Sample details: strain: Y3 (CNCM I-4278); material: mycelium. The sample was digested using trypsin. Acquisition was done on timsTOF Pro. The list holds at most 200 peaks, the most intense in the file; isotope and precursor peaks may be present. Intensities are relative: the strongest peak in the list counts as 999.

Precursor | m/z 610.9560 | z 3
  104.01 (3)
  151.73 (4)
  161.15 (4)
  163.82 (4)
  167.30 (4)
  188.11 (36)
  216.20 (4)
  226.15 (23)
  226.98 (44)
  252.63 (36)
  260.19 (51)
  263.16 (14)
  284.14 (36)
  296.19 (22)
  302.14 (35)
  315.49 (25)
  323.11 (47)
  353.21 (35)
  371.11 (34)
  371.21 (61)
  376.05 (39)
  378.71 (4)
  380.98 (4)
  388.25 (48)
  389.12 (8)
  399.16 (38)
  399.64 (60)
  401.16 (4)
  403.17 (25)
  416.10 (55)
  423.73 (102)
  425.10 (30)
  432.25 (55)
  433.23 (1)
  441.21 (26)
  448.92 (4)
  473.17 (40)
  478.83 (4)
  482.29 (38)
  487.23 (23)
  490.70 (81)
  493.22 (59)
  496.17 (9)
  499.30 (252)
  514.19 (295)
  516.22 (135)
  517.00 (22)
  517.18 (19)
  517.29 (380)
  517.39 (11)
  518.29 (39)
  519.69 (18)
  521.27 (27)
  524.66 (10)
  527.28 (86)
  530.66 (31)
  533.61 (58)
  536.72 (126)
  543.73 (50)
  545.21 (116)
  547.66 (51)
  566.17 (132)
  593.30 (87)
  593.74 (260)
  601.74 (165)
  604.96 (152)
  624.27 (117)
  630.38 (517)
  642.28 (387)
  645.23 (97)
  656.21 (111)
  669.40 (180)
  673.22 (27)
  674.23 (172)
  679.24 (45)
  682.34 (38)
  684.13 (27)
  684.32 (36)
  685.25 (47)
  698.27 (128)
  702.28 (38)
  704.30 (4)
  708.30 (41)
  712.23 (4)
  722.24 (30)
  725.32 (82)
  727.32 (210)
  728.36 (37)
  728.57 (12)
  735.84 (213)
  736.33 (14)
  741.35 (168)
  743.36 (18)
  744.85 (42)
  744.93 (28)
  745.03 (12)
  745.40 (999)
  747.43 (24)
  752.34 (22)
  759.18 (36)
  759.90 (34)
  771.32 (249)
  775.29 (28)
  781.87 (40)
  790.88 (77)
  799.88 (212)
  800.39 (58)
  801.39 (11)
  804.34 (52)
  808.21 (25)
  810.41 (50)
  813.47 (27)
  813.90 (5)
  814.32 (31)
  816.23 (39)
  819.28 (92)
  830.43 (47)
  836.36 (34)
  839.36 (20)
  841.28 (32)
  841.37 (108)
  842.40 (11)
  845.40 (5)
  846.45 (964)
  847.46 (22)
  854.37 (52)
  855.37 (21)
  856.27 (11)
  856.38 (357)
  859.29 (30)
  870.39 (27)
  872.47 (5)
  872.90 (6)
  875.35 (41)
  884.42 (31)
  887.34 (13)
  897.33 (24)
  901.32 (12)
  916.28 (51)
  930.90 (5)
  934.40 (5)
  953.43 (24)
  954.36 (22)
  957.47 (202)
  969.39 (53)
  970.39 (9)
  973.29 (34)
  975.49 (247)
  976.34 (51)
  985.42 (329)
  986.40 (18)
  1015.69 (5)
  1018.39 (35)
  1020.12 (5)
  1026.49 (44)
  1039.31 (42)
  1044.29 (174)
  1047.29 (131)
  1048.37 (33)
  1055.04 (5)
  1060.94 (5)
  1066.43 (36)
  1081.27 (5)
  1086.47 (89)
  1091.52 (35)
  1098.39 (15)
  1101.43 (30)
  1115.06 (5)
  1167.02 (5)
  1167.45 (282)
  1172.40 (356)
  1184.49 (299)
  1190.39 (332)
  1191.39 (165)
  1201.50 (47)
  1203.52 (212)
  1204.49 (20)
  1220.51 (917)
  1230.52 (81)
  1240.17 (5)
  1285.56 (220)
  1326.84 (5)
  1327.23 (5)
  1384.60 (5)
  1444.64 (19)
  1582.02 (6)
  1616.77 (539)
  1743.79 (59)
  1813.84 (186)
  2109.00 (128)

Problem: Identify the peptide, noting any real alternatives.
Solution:
#1 DVKPWDDETDLEQLK	99%

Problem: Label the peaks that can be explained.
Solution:
mz,ion
226.15,internal KP
388.25,y3
399.16,internal PWD
423.73,y7^2
493.22,b8^2
499.30,y4-H2O
514.19,internal PWDD
517.29,y4
518.29,y4 13C
543.73,b9^2
604.96,prec-H2O^3
630.38,y5
728.36,y6-NH3
735.84,y12-H2O^2
736.33,y12-NH3^2
741.35,b6
744.85,y12^2
745.40,y6
799.88,y13-H2O^2
800.39,y13-H2O^2 13C
839.36,b7-NH3
846.45,y7
847.46,y7 13C
856.38,b7
957.47,y8-H2O
975.49,y8
985.42,b8
1086.47,b9
1201.50,b10
1616.77,y13

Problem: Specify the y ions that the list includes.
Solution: y3, y4, y5, y6, y7, y8, y12 and y13.

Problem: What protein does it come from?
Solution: Elongation factor 1-beta (PDIGIT_LOCUS971, A0A9W4U0U8), residues 149 to 163.

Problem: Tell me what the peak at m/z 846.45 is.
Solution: Ion y7 is the peak at m/z 846.45: the last 7 residues (TDLEQLK), charge 1+.